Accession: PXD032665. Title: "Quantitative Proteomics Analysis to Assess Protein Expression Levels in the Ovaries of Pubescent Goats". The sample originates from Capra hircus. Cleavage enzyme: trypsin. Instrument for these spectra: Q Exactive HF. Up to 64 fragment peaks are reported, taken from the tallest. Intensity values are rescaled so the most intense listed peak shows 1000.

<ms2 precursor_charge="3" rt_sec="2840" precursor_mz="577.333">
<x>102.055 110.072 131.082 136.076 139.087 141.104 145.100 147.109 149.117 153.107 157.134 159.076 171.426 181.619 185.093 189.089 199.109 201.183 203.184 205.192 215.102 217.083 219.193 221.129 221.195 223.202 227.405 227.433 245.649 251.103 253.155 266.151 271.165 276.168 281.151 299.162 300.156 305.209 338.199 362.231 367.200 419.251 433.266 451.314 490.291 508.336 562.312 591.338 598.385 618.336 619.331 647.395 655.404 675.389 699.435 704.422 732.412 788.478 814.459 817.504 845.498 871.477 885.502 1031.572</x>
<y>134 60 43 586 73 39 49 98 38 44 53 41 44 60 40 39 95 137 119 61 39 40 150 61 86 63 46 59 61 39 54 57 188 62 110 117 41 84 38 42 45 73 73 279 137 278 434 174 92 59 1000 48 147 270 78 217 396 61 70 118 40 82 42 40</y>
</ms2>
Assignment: [+304.2054]-GAE[+57.0215]ILADTFK[+304.2054]
Confidence: 40%
Close rivals: [+304.2054]-GAEILAD[+57.0215]TFK[+304.2054] [20%]; other [40%]
Neutral mass: 1728.977 Da
What each peak is for the leading candidate:
y_1: 451.314
y_2: 598.385
y_3: 699.435
y_4: 814.459
y_5: 885.502
b_1: 362.231
b_2: 433.266
b_3: 619.331
b_4: 732.412
b_5: 845.498
b_7: 1031.572
a_3: 591.338
a_4: 704.422
a_5: 817.504
internal LAD: 300.156
intact tag: 305.209